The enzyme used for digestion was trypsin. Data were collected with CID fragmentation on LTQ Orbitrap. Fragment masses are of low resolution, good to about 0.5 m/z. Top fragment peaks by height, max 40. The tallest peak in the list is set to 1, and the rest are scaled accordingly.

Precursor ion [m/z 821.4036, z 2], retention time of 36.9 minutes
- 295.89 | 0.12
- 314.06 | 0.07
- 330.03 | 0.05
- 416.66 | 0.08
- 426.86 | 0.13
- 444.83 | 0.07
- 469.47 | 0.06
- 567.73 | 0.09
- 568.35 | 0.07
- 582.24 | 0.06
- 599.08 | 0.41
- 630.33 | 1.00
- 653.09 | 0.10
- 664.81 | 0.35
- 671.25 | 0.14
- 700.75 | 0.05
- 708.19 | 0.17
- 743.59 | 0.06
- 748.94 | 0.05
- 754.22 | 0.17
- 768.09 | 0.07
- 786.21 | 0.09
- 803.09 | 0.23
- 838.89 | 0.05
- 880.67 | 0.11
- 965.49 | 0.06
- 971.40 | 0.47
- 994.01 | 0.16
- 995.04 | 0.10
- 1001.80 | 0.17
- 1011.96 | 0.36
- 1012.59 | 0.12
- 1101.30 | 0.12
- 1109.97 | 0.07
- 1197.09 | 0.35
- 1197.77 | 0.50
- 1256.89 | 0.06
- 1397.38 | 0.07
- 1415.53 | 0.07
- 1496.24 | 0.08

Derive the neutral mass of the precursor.
The neutral mass is 1640.793 Da, from (m/z − 1.00728) × 2.

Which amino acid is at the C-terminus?
R = arginine.

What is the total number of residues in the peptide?
Residue count: 15.

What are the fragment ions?
- 314.06: b3
- 599.08: y11(2+)
- 630.33: y6
- 653.09: b6-18
- 664.81: y12(2+)
- 671.25: b6
- 708.19: y13(2+)
- 971.40: y9
- 1012.59: b9
- 1197.77: y11
- 1397.38: y13-18
- 1415.53: y13

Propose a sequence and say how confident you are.
ILSMPEPMIPEDGGR
Confidence: 0.99

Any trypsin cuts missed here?
Missed sites: 0.

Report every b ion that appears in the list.
b3, b6 and b9.